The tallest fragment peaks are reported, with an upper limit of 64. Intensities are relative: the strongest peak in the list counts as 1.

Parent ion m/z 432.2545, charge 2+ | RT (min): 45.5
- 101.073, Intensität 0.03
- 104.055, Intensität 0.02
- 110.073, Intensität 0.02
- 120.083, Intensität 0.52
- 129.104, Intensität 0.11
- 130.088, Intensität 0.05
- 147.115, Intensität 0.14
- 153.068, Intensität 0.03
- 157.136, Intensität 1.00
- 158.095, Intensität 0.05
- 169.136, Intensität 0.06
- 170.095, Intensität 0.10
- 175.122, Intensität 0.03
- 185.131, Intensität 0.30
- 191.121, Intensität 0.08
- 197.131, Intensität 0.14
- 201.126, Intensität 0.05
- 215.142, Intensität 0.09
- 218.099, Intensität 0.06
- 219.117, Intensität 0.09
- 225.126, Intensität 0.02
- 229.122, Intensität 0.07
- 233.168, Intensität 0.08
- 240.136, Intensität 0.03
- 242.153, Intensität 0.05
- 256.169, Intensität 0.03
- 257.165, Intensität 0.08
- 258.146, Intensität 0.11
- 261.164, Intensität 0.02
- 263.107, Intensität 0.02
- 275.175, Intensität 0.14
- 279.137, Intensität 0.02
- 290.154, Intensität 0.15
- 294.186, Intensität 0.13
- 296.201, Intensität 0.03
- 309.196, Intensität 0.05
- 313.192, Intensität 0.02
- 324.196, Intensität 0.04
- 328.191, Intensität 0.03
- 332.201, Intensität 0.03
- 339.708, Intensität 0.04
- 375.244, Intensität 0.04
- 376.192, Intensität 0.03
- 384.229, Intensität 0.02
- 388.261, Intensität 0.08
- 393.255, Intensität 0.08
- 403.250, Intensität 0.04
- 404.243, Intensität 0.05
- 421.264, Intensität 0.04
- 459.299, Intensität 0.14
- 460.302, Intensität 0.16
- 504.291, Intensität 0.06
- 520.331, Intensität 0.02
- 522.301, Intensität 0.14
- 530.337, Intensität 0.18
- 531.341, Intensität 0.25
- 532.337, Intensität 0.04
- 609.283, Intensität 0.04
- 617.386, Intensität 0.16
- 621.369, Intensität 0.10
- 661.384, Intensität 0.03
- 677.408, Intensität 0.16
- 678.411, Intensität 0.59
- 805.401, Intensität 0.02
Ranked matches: {"ELVEVFK": "99%"}
Modified residues: none | Formula: C41H66N8O12 | Intensity explained: 24% | Source protein: Phage major capsid protein (CNY62_02465, A0A291BVU1) | Residues: 248-254 | Species: Brochothrix thermosphacta | Stretches of unproven order: E1-L2
Fragment matches:
y1	147.115
y2	294.186
y3	393.255
y4	522.301
y5	621.369
y1-H2O	129.104
y1-NH3	130.088
y3-H2O	375.244
y4-H2O	504.291
b2-H2O	225.126
b3-H2O	324.196
a2	215.142
int(VEV)	328.191
int(EVF)	376.192
imm(F)	120.083
Probable co-eluting peptide: ALFAALQK/2 at m/z 431.27, with b2 185.131, y2 275.175, b3 332.201, y3 388.261, y4 459.299, y5 530.337, y6 677.408

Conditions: Recorded for this sample: material: bacterial cells; medium: meat simulation medium; time: exponential growth phase. Peptides were generated by digestion with trypsin. The peptide ions were fragmented by HCD; the mass spectrometer was Q Exactive HF-X.